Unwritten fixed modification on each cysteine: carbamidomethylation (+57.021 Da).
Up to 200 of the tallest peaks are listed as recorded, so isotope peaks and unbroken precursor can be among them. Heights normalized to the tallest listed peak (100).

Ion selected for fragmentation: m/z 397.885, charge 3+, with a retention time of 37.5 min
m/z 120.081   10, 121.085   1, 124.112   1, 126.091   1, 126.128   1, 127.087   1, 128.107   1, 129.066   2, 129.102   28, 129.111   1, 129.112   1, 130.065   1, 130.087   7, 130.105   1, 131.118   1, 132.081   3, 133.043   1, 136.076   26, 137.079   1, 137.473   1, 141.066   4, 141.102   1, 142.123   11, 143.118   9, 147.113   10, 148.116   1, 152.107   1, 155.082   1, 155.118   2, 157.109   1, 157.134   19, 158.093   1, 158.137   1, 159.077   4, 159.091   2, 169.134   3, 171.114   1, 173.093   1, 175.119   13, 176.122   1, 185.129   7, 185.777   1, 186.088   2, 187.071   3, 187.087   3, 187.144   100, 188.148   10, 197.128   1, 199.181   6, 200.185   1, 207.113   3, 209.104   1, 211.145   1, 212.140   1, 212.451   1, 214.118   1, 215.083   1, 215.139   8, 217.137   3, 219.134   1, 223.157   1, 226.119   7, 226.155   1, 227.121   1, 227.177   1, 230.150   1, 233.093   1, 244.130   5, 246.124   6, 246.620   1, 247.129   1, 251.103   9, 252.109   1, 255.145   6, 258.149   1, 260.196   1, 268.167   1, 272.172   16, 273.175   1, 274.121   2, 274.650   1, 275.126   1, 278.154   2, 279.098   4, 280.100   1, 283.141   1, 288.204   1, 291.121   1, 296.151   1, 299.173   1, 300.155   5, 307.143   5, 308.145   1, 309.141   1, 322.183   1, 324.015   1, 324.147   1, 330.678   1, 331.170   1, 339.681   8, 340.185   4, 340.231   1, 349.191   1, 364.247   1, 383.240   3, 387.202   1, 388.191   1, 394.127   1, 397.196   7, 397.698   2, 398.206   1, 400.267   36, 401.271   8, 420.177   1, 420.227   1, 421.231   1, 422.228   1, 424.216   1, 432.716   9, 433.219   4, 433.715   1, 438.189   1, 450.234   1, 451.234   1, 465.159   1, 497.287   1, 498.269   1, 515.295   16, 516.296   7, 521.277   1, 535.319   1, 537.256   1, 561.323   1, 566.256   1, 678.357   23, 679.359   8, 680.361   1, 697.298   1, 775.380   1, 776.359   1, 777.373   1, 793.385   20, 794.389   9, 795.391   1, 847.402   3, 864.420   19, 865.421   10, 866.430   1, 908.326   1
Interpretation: TIIADYDKPR
Conf.: 99%
Mods: none | Elemental formula: C53H86N14O17 | Theoretical neutral mass: 1190.6295 Da | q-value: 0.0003 | Precursor neutral mass: 1190.633 Da | Order not shown by the fragments: T1-I2
Matched peaks:
ion	m/z
immonium R	129.112
immonium Y	136.076
immonium Y 13C	137.079
y1-H2O	157.109
internal IA-CO	157.134
y1-NH3	158.093
internal IA-CO 13C	158.137
internal AD-CO	159.077
y1	175.119
y1 13C	176.122
internal IA	185.129
internal AD	187.071
a2	187.144
a2 13C	188.148
b2-H2O	197.128
internal II-CO	199.181
internal II-CO 13C	200.185
b2	215.139
internal KP	226.155
internal II	227.177
internal DK	244.130
internal DY-CO	251.103
internal DY-CO 13C	252.109
y2-NH3	255.145
y4(2+)	258.149
y2	272.172
y2 13C	273.175
internal DY	279.098
internal DY 13C	280.100
internal IAD	300.155
y5-H2O(2+)	330.678
y5-NH3(2+)	331.170
y5(2+)	339.681
y5(2+) 13C	340.185
y3-NH3	383.240
y6-H2O(2+)	388.191
internal DYD	394.127
y3	400.267
y3 13C	401.271
y7(2+)	432.716
y7(2+) 13C	433.219
internal ADYD	465.159
y4-H2O	497.287
y4-NH3	498.269
y4	515.295
y4 13C	516.296
y5	678.357
y5 13C	679.359
y5 13C2	680.361
y6-H2O	775.380
y6-NH3	776.359
y6	793.385
y6 13C	794.389
y6 13C2	795.391
y7-NH3	847.402
y7	864.420
y7 13C	865.421
y7 13C2	866.430

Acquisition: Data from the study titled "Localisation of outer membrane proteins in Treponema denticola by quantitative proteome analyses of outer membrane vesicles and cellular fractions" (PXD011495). Sample species: Treponema denticola ATCC 35405. Recorded for this sample: strain: ATCC 35405. The enzyme used for digestion was trypsin. Instrument used: Q Exactive. Fragmentation used: HCD.